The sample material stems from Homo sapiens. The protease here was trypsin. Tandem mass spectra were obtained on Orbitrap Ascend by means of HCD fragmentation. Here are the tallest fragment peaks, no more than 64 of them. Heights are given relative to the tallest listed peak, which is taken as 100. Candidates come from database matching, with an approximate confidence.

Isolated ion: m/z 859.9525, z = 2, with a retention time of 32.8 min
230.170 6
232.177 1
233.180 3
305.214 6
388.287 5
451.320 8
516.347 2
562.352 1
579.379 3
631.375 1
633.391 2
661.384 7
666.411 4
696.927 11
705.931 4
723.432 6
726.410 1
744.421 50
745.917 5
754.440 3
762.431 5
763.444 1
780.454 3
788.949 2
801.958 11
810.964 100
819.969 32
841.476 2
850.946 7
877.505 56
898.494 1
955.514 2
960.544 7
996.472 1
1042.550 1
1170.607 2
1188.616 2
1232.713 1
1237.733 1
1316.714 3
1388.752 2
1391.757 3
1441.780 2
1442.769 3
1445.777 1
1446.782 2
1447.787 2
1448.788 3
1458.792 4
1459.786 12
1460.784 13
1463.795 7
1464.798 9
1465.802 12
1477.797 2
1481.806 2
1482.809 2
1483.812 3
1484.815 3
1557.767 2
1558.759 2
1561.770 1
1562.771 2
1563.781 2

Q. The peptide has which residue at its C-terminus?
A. The residue is lysine (K).

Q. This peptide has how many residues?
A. It has 10 residues.

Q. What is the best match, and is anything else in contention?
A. [+42.0106]-ADK[+304.2071]T[+79.9663]PGGSQK[+304.2071]
Chance of being right: 99%

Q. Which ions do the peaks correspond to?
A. y1 at 451.320 | y2 at 579.379 | y3 at 666.411 | y4 at 723.432 | y5 at 780.454 | y6 at 877.505 | y8²⁺ at 745.917 | b3 at 661.384 | b6 at 996.472 | y2-NH3 at 562.352 | y7-H3PO4 at 960.544 | y8-H3PO4²⁺ at 696.927 | y9-H3PO4²⁺ at 754.440 | b4-H3PO4 at 744.421 | b5-H3PO4 at 841.476 | b6-H3PO4 at 898.494 | b7-H3PO4 at 955.514 | b8-H3PO4 at 1042.550 | b9-H3PO4 at 1170.607 | a3 at 633.391 | prec-H3PO4²⁺ at 810.964 | prec-H2O²⁺ at 850.946 | intact tag at 305.214

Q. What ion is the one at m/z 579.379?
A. Ion y2 is the peak at m/z 579.379: the last 2 residues (QK), charge 1+.

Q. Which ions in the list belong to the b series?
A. b3 and b6.

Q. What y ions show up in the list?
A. y1, y2, y3, y4, y5, y6 and y8.

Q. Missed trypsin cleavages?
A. Missed cleavages: 1; C-terminal to K3.